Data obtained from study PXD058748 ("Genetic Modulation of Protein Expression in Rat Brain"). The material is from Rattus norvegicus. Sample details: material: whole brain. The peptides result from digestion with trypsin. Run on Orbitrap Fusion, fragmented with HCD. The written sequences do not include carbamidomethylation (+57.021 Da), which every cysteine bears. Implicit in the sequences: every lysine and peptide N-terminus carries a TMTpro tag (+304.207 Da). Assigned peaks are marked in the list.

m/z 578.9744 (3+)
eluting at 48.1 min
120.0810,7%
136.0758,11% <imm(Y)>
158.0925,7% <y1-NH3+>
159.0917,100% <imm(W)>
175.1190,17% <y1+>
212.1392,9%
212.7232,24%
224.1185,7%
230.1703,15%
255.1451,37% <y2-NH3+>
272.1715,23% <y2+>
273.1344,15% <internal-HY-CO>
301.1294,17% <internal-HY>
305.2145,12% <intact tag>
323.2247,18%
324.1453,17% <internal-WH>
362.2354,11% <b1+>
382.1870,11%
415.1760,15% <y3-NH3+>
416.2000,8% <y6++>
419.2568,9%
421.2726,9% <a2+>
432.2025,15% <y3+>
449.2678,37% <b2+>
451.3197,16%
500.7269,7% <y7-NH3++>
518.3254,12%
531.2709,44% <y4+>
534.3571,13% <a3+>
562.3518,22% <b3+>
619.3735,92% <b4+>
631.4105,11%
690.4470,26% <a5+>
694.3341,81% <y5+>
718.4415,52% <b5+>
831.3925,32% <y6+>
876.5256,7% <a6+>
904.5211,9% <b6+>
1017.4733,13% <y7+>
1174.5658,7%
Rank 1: GSIGVWHYVCPR (very high)
Molecular formula: C73[13C]7H120N20[15N]2O19S
Calculated mass: 1733.8996 Da
Error: +1.0 ppm
Intensity explained: 84%
Bonds covered: 11 of 11
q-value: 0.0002
Protein match: Sodium-dependent neutral amino acid transporter SLC6A17 (Slc6a17, P31662)
Position in protein: 127-138
Species: Rattus norvegicus
Measured neutral mass: 1733.901 Da
Order not shown by the fragments: none